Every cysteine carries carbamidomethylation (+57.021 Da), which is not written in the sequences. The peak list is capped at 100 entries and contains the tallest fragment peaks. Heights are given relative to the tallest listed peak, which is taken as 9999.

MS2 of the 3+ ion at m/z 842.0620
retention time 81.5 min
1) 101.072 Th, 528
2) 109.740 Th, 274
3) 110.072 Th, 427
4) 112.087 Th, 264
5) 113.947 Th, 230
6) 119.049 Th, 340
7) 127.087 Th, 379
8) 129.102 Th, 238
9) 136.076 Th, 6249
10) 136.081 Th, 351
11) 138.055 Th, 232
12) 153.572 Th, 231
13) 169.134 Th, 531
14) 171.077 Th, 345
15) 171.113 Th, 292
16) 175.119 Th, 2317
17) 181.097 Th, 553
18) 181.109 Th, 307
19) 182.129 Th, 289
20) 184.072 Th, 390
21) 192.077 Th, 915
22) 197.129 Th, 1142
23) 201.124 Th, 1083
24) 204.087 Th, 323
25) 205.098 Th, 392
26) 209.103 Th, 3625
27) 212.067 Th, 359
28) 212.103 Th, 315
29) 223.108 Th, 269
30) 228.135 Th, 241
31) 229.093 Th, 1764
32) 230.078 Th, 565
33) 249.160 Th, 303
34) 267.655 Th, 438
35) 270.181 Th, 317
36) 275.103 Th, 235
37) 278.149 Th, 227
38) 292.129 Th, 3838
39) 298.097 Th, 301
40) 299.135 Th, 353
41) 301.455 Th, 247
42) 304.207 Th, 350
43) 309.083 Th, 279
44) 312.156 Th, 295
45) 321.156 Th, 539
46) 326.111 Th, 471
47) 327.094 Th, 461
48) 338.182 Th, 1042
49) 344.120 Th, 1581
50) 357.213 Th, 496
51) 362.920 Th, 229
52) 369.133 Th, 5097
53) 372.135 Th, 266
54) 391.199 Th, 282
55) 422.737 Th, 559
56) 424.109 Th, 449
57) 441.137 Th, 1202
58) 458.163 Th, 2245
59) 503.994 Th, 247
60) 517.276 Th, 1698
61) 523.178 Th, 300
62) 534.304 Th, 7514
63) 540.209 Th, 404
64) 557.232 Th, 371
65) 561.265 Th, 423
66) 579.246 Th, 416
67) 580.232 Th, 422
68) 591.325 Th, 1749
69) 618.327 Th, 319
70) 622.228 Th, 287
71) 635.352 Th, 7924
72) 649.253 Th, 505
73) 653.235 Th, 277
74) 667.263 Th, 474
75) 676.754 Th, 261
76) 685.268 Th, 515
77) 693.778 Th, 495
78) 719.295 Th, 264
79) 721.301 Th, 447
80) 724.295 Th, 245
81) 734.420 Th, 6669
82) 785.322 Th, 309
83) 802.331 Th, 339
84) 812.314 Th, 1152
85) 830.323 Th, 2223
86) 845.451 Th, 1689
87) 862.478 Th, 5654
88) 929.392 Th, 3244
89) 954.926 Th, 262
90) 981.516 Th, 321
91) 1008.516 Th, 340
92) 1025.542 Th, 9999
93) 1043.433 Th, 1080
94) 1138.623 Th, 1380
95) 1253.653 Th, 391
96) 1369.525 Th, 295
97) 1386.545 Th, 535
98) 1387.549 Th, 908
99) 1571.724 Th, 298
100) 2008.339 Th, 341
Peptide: AHCPNSYVNNNDIYQVTPVYR
Posterior probability: 99%
Could also be: none in contention
Molecular formula: C110H162N32O35S
Calculated monoisotopic mass: 2523.1601 Da
Error: +1.6 ppm
Intensity explained: 83%
Backbone bonds with an ion: 17 of 20
Peptide ends: one end was not made by the enzyme
Order not fixed by the main ion series: A1-H2, P4-N5, P18-V19
Annotated peaks: imm. Q at 101.072, imm. H at 110.072, imm. R-NH3 at 112.087, imm. Y at 136.076, PV-CO internal at 169.134, y1 at 175.119, a2 at 181.109, PV internal at 197.129, VT internal at 201.124, b2 at 209.103, PN internal at 212.103, QV internal at 228.135, NN internal at 229.093, ND internal at 230.078, y4(2+) at 267.655, YQ internal at 292.129, HC internal at 298.097, PNS internal at 299.135, y2-NH3 at 321.156, y2 at 338.182, NND internal at 344.120, b3 at 369.133, CPN internal at 372.135, YQV internal at 391.199, y7-H2O(2+) at 422.737, NNND internal at 458.163, y4-NH3 at 517.276, y4 at 534.304, PNSYV internal at 561.265, b10(2+) at 579.246, b5 at 580.232, y5-NH3 at 618.327, y5 at 635.352, b6-H2O at 649.253, b6 at 667.263, b12-NH3(2+) at 685.268, b12(2+) at 693.778, y6 at 734.420, a7 at 802.331, b7-H2O at 812.314, b7 at 830.323, y7-NH3 at 845.451, y7 at 862.478, b8 at 929.392, y8-NH3 at 1008.516, y8 at 1025.542, b9 at 1043.433, y9 at 1138.623, y10 at 1253.653, b12-NH3 at 1369.525, b12 at 1386.545

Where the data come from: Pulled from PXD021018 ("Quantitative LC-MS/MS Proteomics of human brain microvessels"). The origin of the sample is Homo sapiens. Experimental condition: material: brain microvessels; extract: tryptic peptides (FASP). Enzyme: trypsin. Fragmentation was carried out by HCD, with Q Exactive HF as the instrument.